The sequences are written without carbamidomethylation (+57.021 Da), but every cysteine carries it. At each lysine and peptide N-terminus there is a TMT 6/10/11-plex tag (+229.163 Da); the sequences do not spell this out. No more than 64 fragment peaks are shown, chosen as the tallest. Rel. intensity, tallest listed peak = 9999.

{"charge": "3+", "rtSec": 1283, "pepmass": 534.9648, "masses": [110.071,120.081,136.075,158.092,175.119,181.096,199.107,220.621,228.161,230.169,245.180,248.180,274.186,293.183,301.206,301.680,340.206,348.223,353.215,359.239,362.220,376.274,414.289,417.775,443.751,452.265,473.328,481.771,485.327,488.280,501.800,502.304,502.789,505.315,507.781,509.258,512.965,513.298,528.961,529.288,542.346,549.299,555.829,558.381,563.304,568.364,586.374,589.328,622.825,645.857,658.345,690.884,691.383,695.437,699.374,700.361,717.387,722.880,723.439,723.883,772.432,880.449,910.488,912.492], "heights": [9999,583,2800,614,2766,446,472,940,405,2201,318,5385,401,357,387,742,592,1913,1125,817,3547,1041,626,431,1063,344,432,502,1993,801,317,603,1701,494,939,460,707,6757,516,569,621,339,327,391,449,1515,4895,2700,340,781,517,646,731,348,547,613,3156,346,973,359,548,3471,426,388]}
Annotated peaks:
  110.071 H immonium
  136.075 Y immonium
  158.092 y1-NH3
  175.119 y1
  230.169 tag ion
  301.206 b1
  353.215 b5-H2O(2+)
  359.239 y3
  362.220 b5(2+)
  414.289 b2
  443.751 b6(2+)
  485.327 b3
  488.280 y4
  507.781 b7(2+)
  509.258 y8(2+)
  528.961 p-H2O(3+)
  529.288 p-NH3(3+)
  549.299 b8-H2O(2+)
  558.381 a4
  568.364 b4-H2O
  586.374 b4
  589.328 y5
  622.825 b9(2+)
  658.345 b10(2+)
  695.437 a5
  699.374 y6-H2O
  700.361 y6-NH3
  717.387 y6
  723.439 b5
  880.449 y7
Proposed peptide: ALATHYQTEALR - 0.99
Mass error: -0.2 ppm
Intensity explained: 62%
Bond coverage: 11 of 11
Protein: Peptide chain release factor 1 (prfA, A0ABX6NIM8)
Location: 340-351
Taxon: Oceanidesulfovibrio marinus

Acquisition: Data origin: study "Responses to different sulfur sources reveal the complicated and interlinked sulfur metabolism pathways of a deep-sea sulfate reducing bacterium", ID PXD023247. Taxonomy: Oceanidesulfovibrio marinus. Sample conditions: run type: fraction series; strain: CS1; material: cells. Proteolysis was carried out with trypsin. The peptide ions were fragmented by HCD; the mass spectrometer was Q Exactive Plus.